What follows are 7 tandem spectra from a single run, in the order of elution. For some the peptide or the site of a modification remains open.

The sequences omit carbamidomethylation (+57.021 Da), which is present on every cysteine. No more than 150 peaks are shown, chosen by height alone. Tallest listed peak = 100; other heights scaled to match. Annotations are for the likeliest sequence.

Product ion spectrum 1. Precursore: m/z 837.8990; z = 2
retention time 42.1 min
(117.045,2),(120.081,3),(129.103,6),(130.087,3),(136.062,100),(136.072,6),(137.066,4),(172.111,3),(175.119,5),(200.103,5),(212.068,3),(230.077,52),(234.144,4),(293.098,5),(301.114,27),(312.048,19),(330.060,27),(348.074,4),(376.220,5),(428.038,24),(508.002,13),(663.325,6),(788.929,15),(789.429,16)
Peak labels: 234.14 -> y2+ +SK | 376.22 -> y4+ +AA | 663.33 -> y7+ +SAE | 230.08 -> b2+ +DN | 301.11 -> b3+ +A | 129.10 -> y1-H2O+ | 130.09 -> y1-NH3+ | 212.07 -> b2-H2O+
Best candidate: DNAIGDANQLSAEAASK (prob. 0.90)
Explained intensity: 30%
Cleavages seen: 5 of 16

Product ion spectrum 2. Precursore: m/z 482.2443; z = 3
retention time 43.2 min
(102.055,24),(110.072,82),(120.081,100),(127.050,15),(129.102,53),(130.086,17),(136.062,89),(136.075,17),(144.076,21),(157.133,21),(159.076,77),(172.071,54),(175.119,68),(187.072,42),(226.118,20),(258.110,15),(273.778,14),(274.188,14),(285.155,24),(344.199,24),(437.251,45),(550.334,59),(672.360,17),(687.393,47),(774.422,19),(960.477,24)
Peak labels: 175.12 -> y1+ +R | 274.19 -> y2+ +V | 437.25 -> y3+ +Y | 550.33 -> y4+ +L | 687.39 -> y5+ +H | 344.20 -> y5++ | 774.42 -> y6+ +S | 172.07 -> b2+ +NG | 285.16 -> b3+ +L | 144.08 -> a2+ | 159.08 -> internal AS | 187.07 -> internal DA | 102.06 -> immonium E | 110.07 -> immonium H | 136.08 -> immonium Y
Best candidate: NGLAEDASHLYVR (prob. 0.50); or NGLAEDASHIYVR (prob. 0.50)
I/L variants: identical fragment masses.

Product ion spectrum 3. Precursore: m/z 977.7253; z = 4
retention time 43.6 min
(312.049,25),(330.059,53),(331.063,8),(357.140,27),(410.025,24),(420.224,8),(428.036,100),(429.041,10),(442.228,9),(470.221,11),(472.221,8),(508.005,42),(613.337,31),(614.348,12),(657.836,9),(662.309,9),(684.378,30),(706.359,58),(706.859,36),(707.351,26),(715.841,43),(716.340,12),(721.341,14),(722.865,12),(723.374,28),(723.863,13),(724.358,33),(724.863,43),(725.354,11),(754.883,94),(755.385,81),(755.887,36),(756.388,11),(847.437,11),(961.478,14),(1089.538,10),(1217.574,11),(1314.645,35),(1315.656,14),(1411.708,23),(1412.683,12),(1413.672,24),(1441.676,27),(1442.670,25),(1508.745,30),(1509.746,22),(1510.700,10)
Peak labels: 613.34 -> y6+ | 684.38 -> y7+ +A | 847.44 -> y8+ +Y | 961.48 -> y9+ +N | 1089.54 -> y10+ +Q | 1217.57 -> y11+ +Q | 1314.65 -> y12+ +P | 657.84 -> y12++ | 1411.71 -> y13+ +P | 706.36 -> y13++ | 1508.75 -> y14+ +P | 754.88 -> y14++ | 357.14 -> b4+ | 470.22 -> b5+ +I | 442.23 -> a5+ | 420.22 -> internal PPPQ | 706.86 -> y13++ iso1 | 755.39 -> y14++ iso1 | 755.89 -> y14++ iso2 | 756.39 -> y14++ iso3 | 1315.66 -> y12+ iso1 | 1509.75 -> y14+ iso1
Best candidate: GSDPIPGAEQYGRPQASAQPQYTPPPQQNYAPQAAAR (prob. 0.90)
Explained intensity: 50%
Cleavages seen: 11 of 36

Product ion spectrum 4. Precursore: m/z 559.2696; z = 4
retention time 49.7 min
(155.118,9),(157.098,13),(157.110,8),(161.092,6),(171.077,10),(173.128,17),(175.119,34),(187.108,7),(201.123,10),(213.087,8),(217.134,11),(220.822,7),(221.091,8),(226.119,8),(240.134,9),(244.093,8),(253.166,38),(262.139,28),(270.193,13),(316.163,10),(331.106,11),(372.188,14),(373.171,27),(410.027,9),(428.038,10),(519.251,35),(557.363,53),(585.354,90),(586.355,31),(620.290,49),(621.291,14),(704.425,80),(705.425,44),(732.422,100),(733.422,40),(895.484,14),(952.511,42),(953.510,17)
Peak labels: 262.14 -> y2+ +DK | 519.25 -> y4+ +EQ | 620.29 -> y5+ +T | 270.19 -> b2+ +IR | 585.35 -> b5+ +PFA | 732.42 -> b6+ +F | 895.48 -> b7+ +Y | 952.51 -> b8+ +G | 372.19 -> y3-H2O+ | 373.17 -> y3-NH3+ | 253.17 -> b2-NH3+ | 175.12 -> b3-H2O++ | 704.43 -> a6+ | 157.10 -> internal GV | 187.11 -> internal VS | 221.09 -> internal YG | 244.09 -> internal QD | 586.36 -> b5+ iso1 | 621.29 -> y5+ iso1 | 705.43 -> a6+ iso1 | 733.42 -> b6+ iso1 | 953.51 -> b8+ iso1
Best candidate: IRPFAFYGVSTCNTTEQDK (prob. 0.90)
Explained intensity: 79%
Cleavages seen: 8 of 18

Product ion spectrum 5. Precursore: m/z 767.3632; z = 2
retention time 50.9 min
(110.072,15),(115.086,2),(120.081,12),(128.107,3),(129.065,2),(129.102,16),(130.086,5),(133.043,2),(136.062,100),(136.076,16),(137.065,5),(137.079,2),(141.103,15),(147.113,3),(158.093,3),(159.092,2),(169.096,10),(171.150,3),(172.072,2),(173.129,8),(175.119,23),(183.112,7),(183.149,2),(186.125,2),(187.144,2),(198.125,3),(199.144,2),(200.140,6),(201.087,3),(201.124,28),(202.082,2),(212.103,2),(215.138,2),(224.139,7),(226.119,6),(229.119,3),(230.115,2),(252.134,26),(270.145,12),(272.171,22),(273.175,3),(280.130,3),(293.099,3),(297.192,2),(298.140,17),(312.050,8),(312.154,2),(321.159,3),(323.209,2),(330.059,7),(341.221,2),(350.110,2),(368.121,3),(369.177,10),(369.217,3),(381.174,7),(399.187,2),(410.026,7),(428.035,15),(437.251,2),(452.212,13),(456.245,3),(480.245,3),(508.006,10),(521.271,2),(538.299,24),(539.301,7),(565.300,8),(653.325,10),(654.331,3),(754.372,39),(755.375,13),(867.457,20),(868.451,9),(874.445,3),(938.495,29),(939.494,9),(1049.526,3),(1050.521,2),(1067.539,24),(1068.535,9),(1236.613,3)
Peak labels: 175.12 -> y1+ +R | 437.25 -> y3+ +VY | 538.30 -> y4+ +T | 653.33 -> y5+ +D | 754.37 -> y6+ +T | 867.46 -> y7+ +I | 938.50 -> y8+ +A | 1067.54 -> y9+ +E | 201.12 -> b2+ +VT | 368.12 -> b3+ +S(+79.97) | 158.09 -> y1-NH3+ | 321.16 -> y2-NH3+ | 521.27 -> y4-NH3+ | 369.18 -> y6-NH3++ | 1049.53 -> y9-H2O+ | 183.11 -> b2-H2O+ | 270.15 -> b3-H3PO4+ | 350.11 -> b3-H2O+ | 369.22 -> b4-H3PO4+ | 173.13 -> a2+ | 187.14 -> internal IT-CO | 201.09 -> internal EA | 215.14 -> internal IT | 229.12 -> internal VE | 136.08 -> immonium Y | 137.08 -> immonium Y iso1 | 539.30 -> y4+ iso1 | 654.33 -> y5+ iso1 | 755.38 -> y6+ iso1 | 939.49 -> y8+ iso1 | 1050.52 -> y9-H2O+ iso1 | 1068.54 -> y9+ iso1
Best candidate: VTS(+79.97)VEAITDTVYR (prob. 0.80); or VT(+79.97)SVEAITDTVYR (prob. 0.20)
The peaks do not settle the modification site.

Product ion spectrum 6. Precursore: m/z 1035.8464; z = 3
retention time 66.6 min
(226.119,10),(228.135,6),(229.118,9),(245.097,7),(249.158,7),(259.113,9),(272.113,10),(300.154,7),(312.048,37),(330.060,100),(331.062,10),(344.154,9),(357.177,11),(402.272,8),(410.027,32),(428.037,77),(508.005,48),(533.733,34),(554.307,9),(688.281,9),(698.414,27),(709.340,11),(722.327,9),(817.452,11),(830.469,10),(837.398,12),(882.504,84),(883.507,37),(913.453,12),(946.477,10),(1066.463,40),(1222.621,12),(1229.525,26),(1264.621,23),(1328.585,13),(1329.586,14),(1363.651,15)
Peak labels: 817.45 -> y7+ | 946.48 -> y8+ +E | 1222.62 -> y10+ +YL | 709.34 -> b5+ | 837.40 -> b6+ +Q | 1066.46 -> b8+ +ND | 533.73 -> b8++ | 1229.53 -> b9+ +Y | 1328.59 -> b10+ +V | 344.15 -> internal TGNA | 357.18 -> internal QLD | 1329.59 -> b10+ iso1
Best candidate: M(+15.99)RYELQNDYVVLTGNAYLEQLDSNIK (prob. 0.90)
Explained intensity: 25%
Cleavages seen: 8 of 25

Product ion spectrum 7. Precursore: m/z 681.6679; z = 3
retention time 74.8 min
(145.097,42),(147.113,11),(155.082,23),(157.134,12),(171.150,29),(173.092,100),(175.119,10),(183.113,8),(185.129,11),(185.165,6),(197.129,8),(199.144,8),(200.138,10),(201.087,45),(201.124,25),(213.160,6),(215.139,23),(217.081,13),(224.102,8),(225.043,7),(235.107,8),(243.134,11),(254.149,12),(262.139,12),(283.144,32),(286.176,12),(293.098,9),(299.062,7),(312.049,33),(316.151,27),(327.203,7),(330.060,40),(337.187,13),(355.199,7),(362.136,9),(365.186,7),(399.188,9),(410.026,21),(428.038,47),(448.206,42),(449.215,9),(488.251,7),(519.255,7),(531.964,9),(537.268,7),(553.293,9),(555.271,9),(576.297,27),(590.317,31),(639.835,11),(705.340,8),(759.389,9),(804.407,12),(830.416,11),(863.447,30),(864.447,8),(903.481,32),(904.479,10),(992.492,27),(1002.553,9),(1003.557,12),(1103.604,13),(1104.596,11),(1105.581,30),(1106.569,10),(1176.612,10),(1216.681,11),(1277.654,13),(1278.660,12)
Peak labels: 147.11 -> y1+ +K | 262.14 -> y2+ +D | 448.21 -> y4+ +GE | 576.30 -> y5+ +K | 863.45 -> y8+ +SSL | 992.49 -> y9+ +E | 1105.58 -> y10+ +L | 553.29 -> y10++ | 1176.61 -> y11+ +A | 1277.65 -> y12+ +T | 173.09 -> b2+ +TA | 286.18 -> b3+ +I | 759.39 -> y7-NH3+ | 830.42 -> y16-H3PO4++ | 155.08 -> b2-H2O+ | 555.27 -> b6-H3PO4+ | 145.10 -> a2+ | 864.45 -> y8+ iso1 | 1278.66 -> y12+ iso1
Best candidate: TAIES(+79.97)ALTALESSLKGEDK (prob. 0.98)
Explained intensity: 37%
Cleavages seen: 11 of 18
From protein: Chaperone protein DnaK (dnaK, A6T4F4)
Another precursor seems to contribute: AEFYSEVLTVVVDGKEEK/3 at m/z 681.35, with 201.09 -> b2+ | 590.32 -> y5+ | 705.34 -> y6+ | 804.41 -> y7+ | 903.48 -> y8+ | 1002.55 -> y9+ | 1216.68 -> y11+

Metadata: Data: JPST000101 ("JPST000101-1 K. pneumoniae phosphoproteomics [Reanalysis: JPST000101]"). Species of origin: Klebsiella pneumoniae. Phosphoproteomics of bacteria using a phosphopeptide enrichment protocol designed to identify over 1000 phosphopeptides from a single bacterial sample, used to define serine/threonine phosphorylation motifs. Proteins were digested with trypsin. The peptides were measured on TripleTOF 5600.